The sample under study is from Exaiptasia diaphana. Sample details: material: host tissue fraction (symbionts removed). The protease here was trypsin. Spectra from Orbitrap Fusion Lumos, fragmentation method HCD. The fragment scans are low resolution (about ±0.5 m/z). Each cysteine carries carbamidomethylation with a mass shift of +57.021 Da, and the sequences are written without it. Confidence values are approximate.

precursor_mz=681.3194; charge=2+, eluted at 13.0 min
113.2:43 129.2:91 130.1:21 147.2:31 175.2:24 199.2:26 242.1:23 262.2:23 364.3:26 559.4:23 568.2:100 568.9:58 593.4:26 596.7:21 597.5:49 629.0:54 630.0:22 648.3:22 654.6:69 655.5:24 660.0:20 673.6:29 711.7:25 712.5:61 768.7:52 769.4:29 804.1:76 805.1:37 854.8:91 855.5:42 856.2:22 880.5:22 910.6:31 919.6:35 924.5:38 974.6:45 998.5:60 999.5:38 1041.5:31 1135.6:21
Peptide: IIHGQGYSDEDK, probability 99%
Precursor mass error: -1.2 ppm
Bonds covered: 5 of 11
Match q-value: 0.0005
Source protein: Guanine nucleotide-binding protein subunit alpha (A0A913Y0F6)
Fragment ions: 129.2 is y1-H2O+ | 147.2 is y1+ | 199.2 is a2+ | 262.2 is y2+ | 364.3 is b3+ | 559.4 is y10-H2O++ | 568.2 is y10++ | 593.4 is y5+ | 998.5 is y9+ | 999.5 is y9+ 13C | 1135.6 is y10+